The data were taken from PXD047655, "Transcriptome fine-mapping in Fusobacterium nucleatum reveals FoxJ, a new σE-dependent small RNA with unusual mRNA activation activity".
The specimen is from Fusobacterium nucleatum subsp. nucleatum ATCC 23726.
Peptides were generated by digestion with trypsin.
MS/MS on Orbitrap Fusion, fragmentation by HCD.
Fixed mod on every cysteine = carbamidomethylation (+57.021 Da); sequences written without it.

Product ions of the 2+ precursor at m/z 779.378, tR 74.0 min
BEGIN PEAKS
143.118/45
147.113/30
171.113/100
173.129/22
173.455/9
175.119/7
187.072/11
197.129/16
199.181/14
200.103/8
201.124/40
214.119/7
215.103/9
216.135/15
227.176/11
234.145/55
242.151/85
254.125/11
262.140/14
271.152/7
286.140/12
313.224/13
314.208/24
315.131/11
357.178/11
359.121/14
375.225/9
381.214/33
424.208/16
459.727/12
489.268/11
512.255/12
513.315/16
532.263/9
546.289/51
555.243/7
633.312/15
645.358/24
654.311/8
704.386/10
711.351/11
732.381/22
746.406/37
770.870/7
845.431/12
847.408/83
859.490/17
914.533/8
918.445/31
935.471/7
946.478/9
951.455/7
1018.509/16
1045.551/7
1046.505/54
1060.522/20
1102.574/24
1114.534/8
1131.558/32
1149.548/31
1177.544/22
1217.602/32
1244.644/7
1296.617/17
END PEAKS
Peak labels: b7 at 847.41 | y2 at 234.15 | b9 at 1046.51 | y3 at 381.21 | a10 at 1149.55 | b8 at 918.45 | y1 at 147.11 | b10 at 1177.54 | b6 at 732.38 | b7(2+) at 424.21 | a9 at 1018.51 | y2-H2O at 216.14 | b5 at 633.31 | y4 at 512.26 | int VDA at 286.14 | b8(2+) at 459.73 | y6 at 711.35 | int DAQ at 315.13 | b2-NH3 at 254.13 | a6 at 704.39 | b4 at 532.26 | precursor-NH3(2+) at 770.87 | b2 at 271.15
Shortlist:
1. NRNFTVDAQMFSK	0.99
PTMs: none | Molecular formula: C67H104N20O21S | Calculated monoisotopic mass: 1556.7406 Da | Source protein: 4-phosphoerythronate dehydrogenase (pdxB, D5RE86) | Position in protein: 132-144 | Order not shown by the fragments: N1-R2, N3-F4
Probable second peptide in the scan: VAAVDGGEITVGNLDK [z=2] - b2 at 171.11 | b3 at 242.15 | y2 at 262.14 | y3 at 375.23 | y4 at 489.27 | y5 at 546.29 | y6 at 645.36 | y7 at 746.41 | y8 at 859.49 | y10 at 1045.55 | y11 at 1102.57 | y12 at 1217.60